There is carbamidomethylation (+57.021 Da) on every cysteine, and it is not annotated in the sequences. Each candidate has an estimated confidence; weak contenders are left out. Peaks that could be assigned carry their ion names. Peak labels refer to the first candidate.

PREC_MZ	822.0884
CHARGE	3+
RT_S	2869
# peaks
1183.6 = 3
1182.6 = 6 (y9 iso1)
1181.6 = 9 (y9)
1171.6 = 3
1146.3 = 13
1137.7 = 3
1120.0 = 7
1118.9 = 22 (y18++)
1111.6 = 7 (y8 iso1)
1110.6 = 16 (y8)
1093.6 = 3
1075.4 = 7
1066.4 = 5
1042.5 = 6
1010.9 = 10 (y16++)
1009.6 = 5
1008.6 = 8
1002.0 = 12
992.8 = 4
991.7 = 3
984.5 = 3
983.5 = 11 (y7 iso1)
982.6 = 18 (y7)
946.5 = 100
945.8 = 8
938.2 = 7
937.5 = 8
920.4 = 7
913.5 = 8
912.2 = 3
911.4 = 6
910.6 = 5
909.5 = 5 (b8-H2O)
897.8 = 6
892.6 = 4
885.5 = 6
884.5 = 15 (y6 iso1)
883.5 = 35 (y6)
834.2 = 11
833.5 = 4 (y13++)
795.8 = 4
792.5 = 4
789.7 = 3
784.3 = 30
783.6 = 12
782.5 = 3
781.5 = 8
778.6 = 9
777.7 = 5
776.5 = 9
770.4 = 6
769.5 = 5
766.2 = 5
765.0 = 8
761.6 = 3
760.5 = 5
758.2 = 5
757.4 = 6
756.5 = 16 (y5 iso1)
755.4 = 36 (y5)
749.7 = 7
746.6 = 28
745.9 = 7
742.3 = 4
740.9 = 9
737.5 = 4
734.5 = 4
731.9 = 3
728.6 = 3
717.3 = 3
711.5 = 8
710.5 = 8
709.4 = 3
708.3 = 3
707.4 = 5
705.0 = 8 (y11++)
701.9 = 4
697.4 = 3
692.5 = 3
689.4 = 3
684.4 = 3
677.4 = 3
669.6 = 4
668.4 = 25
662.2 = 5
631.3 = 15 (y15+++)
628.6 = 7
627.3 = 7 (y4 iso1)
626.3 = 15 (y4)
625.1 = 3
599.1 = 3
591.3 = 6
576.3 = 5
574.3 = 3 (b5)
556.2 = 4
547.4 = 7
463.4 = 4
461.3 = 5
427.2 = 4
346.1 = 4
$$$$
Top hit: DLSEEPKKENIAQVKEYCKR
Estimated confidence: near certain
Could also be: none in contention
Mods: only the fixed ones
Elemental formula: C105H174N30O36S
Theoretical neutral mass: 2463.2428 Da
Mass error: +0.2 ppm
Bond coverage: 11 of 19
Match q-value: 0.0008
Source protein: Fructose-bisphosphate aldolase (fba1, P36580)
Position in protein: 143-162
Species: Schizosaccharomyces pombe

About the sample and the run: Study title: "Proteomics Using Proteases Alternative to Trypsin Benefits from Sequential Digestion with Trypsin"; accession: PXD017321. Derived from Schizosaccharomyces pombe OY26. Conditions of this sample: strain: oy26; material: whole cell lysate; extract: in-gel digest with AspN. The digestion used Asp-N. Fragmentation: CID; instrument: LTQ Orbitrap Elite. Fragments were measured at unit resolution, so match them within 0.5 m/z.